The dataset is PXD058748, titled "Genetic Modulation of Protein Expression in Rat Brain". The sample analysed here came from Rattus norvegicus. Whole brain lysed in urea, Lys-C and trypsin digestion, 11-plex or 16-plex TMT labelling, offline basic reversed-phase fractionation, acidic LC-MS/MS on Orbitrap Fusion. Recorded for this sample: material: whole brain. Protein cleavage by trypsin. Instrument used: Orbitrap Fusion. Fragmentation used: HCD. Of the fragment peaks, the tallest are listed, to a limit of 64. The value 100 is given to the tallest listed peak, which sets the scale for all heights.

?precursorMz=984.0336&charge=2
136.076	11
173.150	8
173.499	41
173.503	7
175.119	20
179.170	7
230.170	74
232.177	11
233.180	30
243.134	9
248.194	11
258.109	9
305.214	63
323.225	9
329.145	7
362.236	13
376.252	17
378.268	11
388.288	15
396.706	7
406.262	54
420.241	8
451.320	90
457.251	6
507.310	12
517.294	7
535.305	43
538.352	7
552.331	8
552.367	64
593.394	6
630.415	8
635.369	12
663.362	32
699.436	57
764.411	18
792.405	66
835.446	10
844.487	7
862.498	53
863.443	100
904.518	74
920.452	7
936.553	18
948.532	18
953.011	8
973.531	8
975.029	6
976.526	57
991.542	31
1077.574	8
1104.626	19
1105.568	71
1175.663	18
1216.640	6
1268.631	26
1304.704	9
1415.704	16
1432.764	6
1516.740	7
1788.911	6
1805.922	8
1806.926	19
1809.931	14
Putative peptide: (tmtpro)-TEQEALEYFTK(tmtpro)
ID confidence: 0.99
Formula: C77[13C]14H141N15[15N]4O28 | Share of listed intensity explained: 69% | Backbone bonds with an ion: 10 of 10 | Observed mass: 1966.053 Da
Peak assignments:
136.076	11 = imm. Y
173.150	8 = ?
173.499	41 = ?
173.503	7 = ?
175.119	20 = ?
179.170	7 = ?
230.170	74 = ?
232.177	11 = ?
233.180	30 = ?
243.134	9 = internal-LE
248.194	11 = ?
258.109	9 = internal-EQ
305.214	63 = intact tag
323.225	9 = ?
329.145	7 = internal-QEA
362.236	13 = ?
376.252	17 = ?
378.268	11 = a1
388.288	15 = ?
396.706	7 = ?
406.262	54 = b1
420.241	8 = ?
451.320	90 = y1
457.251	6 = ?
507.310	12 = a2
517.294	7 = b2-H2O
535.305	43 = b2
538.352	7 = ?
552.331	8 = ?
552.367	64 = y2
593.394	6 = ?
630.415	8 = ?
635.369	12 = a3
663.362	32 = b3
699.436	57 = y3
764.411	18 = a4
792.405	66 = b4
835.446	10 = a5
844.487	7 = y4-H2O
862.498	53 = y4
863.443	100 = b5
904.518	74 = ?
920.452	7 = ?
936.553	18 = ?
948.532	18 = a6
953.011	8 = ?
973.531	8 = y5-H2O
975.029	6 = prec-H2O++
976.526	57 = b6
991.542	31 = y5
1077.574	8 = a7
1104.626	19 = y6
1105.568	71 = b7
1175.663	18 = y7
1216.640	6 = ?
1268.631	26 = b8
1304.704	9 = y8
1415.704	16 = b9
1432.764	6 = y9
1516.740	7 = b10
1788.911	6 = ?
1805.922	8 = ?
1806.926	19 = ?
1809.931	14 = ?